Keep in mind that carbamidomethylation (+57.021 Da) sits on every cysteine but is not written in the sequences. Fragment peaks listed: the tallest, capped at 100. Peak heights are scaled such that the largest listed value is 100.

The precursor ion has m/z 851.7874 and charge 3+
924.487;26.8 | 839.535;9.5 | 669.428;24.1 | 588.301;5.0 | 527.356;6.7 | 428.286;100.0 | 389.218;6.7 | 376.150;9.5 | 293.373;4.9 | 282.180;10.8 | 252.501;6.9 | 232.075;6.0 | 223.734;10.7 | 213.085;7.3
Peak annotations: y4 at 428.286 | y5 +V at 527.356 | y7 +AA at 669.428 | y9 +AV at 839.535 | b3 +QFI at 389.218 | b8 at 924.487 | PD internal at 213.085 | CA internal at 232.075 | ALP internal at 282.180 | PDY internal at 376.150
Putative peptide: QFIYTSALPDYLCAAAVAAVPLAK, strong
Mods: only the fixed ones
Monoisotopic mass: 2552.3349 Da
Precursor error: +2.1 ppm
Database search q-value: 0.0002
From protein: 8-amino-7-oxononanoate synthase (bioF, A0A060HD66)
Residues: 262-285

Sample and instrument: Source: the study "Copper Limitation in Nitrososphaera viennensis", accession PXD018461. Material from Nitrososphaera viennensis EN76 was analysed. The sample: strain: EN76; material: cells; treatment: copper limitation (TETA chelator); time: 13 days; extract: TRIzol protein extract. Protein digestion was performed with trypsin. Which instrument? Q Exactive Plus. Note that fragments of known charge are reported as if singly charged.